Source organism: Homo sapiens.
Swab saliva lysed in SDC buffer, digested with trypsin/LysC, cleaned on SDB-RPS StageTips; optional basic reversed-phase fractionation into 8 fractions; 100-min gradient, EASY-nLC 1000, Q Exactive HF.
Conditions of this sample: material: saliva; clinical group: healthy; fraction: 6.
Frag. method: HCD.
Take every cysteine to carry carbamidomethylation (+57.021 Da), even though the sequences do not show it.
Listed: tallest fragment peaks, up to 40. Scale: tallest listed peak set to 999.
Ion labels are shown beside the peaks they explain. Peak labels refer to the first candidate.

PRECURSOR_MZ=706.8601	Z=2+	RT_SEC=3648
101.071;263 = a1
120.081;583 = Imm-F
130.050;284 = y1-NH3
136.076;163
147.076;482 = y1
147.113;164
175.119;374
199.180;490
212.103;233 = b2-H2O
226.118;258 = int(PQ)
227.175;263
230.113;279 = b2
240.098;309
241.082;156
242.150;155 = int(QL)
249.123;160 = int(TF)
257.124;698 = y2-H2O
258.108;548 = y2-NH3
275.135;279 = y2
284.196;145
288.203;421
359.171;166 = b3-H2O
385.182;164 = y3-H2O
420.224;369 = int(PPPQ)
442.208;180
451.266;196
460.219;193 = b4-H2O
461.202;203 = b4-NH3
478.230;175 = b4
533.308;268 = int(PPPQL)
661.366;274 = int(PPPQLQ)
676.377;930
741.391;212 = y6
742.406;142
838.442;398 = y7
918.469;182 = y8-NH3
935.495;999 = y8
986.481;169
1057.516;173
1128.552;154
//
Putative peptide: QTFTPPPQLQQQ - 99%
Molecular formula: C63H97N17O20; Monoisotopic mass: 1411.7096 Da; Matched intensity: 64%; From protein: Small proline-rich protein 3 (SPRR3, Q9UBC9); Residues: 8-19; Residues whose order the peaks leave open: Q1-T2, F3-T4, P7-Q10